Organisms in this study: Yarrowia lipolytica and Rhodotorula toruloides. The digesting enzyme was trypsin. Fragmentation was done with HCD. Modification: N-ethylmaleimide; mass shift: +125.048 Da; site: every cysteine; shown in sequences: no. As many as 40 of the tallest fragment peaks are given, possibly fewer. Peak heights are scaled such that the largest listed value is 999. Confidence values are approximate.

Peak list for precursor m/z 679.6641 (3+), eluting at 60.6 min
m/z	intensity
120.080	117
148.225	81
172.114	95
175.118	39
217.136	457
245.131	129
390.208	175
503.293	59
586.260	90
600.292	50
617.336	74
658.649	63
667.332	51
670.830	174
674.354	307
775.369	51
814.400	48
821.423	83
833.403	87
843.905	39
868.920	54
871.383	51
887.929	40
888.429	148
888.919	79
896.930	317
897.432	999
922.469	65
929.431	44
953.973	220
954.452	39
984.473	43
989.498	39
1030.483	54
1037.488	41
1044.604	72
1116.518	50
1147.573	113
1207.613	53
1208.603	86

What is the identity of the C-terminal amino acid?
That is arginine (R).

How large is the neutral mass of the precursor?
It comes to 2035.970 Da, via (m/z − 1.00728) × 3.

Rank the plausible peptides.
MLGAGREDGLDTFGNIGSAR (high)

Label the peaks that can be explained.
m/z 217.14: a2
m/z 896.93: y18++
m/z 674.35: y7
m/z 390.21: y4
m/z 245.13: b2
m/z 120.08: Imm-F
m/z 821.42: y8
m/z 617.34: y6
m/z 922.47: y9
m/z 503.29: y5
m/z 1207.61: y12
m/z 1037.49: y10
m/z 887.93: y18-H2O++
m/z 843.91: b17-H2O++
m/z 175.12: y1

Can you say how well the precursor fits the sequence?
The m/z should be 679.6655 in theory, so the error is -2.0 ppm.

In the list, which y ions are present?
y1, y4, y5, y6, y7, y8, y9, y10, y12 and y18.

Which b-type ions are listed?
b2.

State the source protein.
ENTH domain-containing protein (AAT19DRAFT_12270, A0A2T0AFR9, Rhodotorula toruloides), residues 426 to 445 (other genes whose proteins hold it: 3).